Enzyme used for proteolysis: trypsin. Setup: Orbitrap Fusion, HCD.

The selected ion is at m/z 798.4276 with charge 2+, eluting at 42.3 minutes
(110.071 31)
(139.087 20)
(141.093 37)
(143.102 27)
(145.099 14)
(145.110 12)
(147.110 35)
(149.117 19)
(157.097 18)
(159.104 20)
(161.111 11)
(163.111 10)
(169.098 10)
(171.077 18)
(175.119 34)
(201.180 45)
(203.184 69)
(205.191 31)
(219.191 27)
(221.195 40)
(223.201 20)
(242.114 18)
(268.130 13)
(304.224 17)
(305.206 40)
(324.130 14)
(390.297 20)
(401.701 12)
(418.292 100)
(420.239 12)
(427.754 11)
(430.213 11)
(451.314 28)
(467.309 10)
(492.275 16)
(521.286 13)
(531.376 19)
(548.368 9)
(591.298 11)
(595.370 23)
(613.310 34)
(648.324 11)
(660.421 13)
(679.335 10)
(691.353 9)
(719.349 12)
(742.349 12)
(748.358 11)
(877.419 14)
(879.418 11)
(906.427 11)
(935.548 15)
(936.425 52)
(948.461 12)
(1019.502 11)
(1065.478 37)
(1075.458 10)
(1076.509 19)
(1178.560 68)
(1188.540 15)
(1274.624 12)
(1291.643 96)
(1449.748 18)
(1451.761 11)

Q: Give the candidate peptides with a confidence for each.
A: [+304.2054]-LIEGHEYQFR
Certainty: 99%
Competing matches: none

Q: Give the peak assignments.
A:
y1	175.119
y4	613.310
y5	742.349
y6	879.418
y7	936.425
y8	1065.478
y9	1178.560
b1	418.292
b2	531.376
b3	660.421
b5²⁺	427.754
b6²⁺	492.275
a1	390.297
internal EGH	324.130
immonium H	110.071

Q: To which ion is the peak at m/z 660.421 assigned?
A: m/z 660.421 corresponds to b3, i.e. the first 3 residues (LIE), charge 1+.